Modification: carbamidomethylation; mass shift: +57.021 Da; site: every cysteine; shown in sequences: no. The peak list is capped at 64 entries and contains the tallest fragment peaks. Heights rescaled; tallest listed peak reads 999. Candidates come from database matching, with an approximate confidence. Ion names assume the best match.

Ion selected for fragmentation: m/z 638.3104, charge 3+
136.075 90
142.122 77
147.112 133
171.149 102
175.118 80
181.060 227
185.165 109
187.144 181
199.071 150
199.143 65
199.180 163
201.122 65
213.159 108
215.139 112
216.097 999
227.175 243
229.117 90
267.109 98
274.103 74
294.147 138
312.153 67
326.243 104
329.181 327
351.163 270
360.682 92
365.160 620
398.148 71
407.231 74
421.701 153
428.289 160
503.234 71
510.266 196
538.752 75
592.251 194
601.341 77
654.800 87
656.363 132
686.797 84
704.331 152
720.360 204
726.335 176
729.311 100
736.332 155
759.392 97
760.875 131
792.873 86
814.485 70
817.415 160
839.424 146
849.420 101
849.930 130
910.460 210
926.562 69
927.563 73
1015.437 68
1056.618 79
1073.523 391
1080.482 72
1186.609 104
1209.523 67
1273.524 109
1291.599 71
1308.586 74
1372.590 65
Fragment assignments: y1 = 147.112, y2 = 294.147, y3 = 407.231, y5^2 = 312.153, y6 = 720.360, y6^2 = 360.682, y9 = 1015.437, y11 = 1273.524, y12 = 1372.590, y12^2 = 686.797, y13^2 = 736.332, y14^2 = 792.873, y15^2 = 849.420, b2 = 216.097, b3 = 329.181, y6-64 = 656.363, y10-64 = 1080.482, y11-64 = 1209.523, y12-64 = 1308.586, y12-64^2 = 654.800, y13-64^2 = 704.331, y14-64^2 = 760.875, y15-64^2 = 817.415, b2-17 = 199.071, internal EGS = 274.103, internal LIV = 326.243
Likeliest peptide: SQLIVVEEGSEPSELM[Oxidation]K plus a sodium ion in place of a proton (+21.982 Da), site not determined (90%)
From protein: Scinderin (Scin, Q60604)
Residues: 206-222
Protein's organism: Mus musculus
Measured neutral mass: 1911.909 Da

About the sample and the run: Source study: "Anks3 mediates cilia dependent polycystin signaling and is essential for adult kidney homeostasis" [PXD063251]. Sample organism: Mus musculus. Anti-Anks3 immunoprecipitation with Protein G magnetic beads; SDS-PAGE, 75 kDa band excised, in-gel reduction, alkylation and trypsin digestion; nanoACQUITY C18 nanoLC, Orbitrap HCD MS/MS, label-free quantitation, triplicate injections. Sample conditions: strain: Pkd1 flox/flox; Pax8rtTA; TetOCre; material: primary kidney cell culture; extract: anti-Anks3 immunoprecipitate, 75 kDa gel band. The protease used was trypsin. Which instrument? Q Exactive Plus.